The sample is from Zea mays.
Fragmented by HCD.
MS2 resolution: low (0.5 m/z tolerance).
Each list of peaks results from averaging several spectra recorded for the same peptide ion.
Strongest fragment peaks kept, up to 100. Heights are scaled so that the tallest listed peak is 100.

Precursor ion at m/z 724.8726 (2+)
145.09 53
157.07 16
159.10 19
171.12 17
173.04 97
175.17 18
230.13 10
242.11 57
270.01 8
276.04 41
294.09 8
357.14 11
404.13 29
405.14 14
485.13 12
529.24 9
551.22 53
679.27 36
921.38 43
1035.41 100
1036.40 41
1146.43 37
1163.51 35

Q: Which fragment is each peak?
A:
276.04 → y2 +EK
404.13 → y3 +Q
551.22 → y4 +F
679.27 → y5 +Q
921.38 → y7 +LE
1035.41 → y8 +N
1163.51 → y9 +Q
173.04 → b2 +TA
1146.43 → y9-NH3
145.09 → a2
1036.40 → y8 isotope

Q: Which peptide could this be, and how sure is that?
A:
1) TALQNLEQFQEK: 99%

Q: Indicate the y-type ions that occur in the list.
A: y2, y3, y4, y5, y7, y8 and y9.

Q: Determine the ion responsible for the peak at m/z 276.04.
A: Peak at m/z 276.04, assigned y2: the last 2 residues (EK), charge 1+.

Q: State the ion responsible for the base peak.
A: Assignment for m/z 1035.41: y8, i.e. the last 8 residues (NLEQFQEK), charge 1+.